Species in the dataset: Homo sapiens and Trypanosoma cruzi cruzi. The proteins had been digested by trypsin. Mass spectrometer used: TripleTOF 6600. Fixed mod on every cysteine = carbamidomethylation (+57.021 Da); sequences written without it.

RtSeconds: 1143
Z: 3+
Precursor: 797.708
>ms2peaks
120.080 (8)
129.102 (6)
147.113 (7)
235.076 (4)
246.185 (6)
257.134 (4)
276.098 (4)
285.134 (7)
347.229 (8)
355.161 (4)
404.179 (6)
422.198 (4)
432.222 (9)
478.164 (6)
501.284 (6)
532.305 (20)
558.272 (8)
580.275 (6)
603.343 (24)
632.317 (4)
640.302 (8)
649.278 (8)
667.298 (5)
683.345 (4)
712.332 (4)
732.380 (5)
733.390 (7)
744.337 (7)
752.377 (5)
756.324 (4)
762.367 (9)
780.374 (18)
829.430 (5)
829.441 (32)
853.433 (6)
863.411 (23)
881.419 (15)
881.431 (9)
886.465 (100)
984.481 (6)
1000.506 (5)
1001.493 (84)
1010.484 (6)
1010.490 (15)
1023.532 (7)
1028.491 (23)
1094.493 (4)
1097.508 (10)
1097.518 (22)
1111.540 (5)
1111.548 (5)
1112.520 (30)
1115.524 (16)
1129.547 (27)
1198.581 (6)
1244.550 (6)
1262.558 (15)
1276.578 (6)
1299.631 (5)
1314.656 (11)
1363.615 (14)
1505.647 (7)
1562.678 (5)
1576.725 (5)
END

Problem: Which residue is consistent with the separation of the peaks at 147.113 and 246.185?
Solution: Gap of 99.072 observed, consistent with residue mass 99.068 for valine (V).

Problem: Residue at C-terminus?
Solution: Lysine (K)

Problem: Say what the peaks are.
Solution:
147.113 → y1
246.185 → y2
347.229 → y3
532.305 → y5
603.343 → y6
732.380 → y7
829.441 → y8
886.465 → y9
1001.493 → y10
1129.547 → y11
1276.578 → y12
1363.615 → y13
285.134 → b2
422.198 → b3
667.298 → b6
780.374 → b7
881.431 → b8
1028.491 → b9
1115.524 → b10
558.272 → b10++
1262.558 → b11
1505.647 → b13
1562.678 → b14
129.102 → y1-H2O
984.481 → y10-NH3
1111.540 → y11-H2O
1112.520 → y11-NH3
404.179 → b3-H2O
649.278 → b6-H2O
762.367 → b7-H2O
863.411 → b8-H2O
1010.484 → b9-H2O
1097.518 → b10-H2O
1244.550 → b11-H2O
744.337 → b13-H2O++
853.433 → a8
1000.506 → a9
235.076 → int. SM[+15.9949]
355.161 → int. GPEA
120.080 → F immonium

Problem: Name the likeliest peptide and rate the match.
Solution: HFHGTSLTFSM[+15.9949]QDGPEAGQTVK
Chance of being right: 99%

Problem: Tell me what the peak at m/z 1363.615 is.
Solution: The peak at m/z 1363.615 is assigned to y13, which represents the last 13 residues (SMQDGPEAGQTVK), charge 1+.

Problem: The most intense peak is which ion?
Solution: m/z 886.465 is y9: the last 9 residues (GPEAGQTVK), charge 1+.